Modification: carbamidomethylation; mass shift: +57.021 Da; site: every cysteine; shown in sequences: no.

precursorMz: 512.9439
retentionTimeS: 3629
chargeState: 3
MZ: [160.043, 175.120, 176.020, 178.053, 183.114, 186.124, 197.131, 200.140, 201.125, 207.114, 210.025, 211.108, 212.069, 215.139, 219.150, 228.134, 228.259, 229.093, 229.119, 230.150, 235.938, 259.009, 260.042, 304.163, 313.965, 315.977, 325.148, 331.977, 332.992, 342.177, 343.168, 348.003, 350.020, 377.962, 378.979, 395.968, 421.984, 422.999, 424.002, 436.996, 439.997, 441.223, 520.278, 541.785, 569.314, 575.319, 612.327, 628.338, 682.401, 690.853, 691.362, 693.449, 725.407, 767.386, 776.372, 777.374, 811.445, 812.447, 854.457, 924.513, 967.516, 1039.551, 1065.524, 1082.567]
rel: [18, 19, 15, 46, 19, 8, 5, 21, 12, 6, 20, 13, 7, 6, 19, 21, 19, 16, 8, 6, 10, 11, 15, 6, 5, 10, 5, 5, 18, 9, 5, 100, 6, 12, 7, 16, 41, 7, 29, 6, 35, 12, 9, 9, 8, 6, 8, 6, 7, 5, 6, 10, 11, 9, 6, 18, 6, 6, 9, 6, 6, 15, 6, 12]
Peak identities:
175.120,y1 +R
304.163,y2 +E
441.223,y3 +H
612.327,y4 +K[Carbamyl]
725.407,y5 +L
854.457,y6 +E
967.516,y7 +L
1082.567,y8 +D
541.785,y8++
228.134,b2 +LN
342.177,b3 +N
1065.524,y8-NH3
211.108,b2-NH3
325.148,b3-NH3
200.140,a2
Candidates:
1. LNNIDLELK[Carbamyl]HER: 80%

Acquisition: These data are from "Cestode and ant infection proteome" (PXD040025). Sample source (organism): Temnothorax nylanderi. Digest: trypsin. The mass spectrometer used was Q Exactive HF, with HCD as the fragmentation method.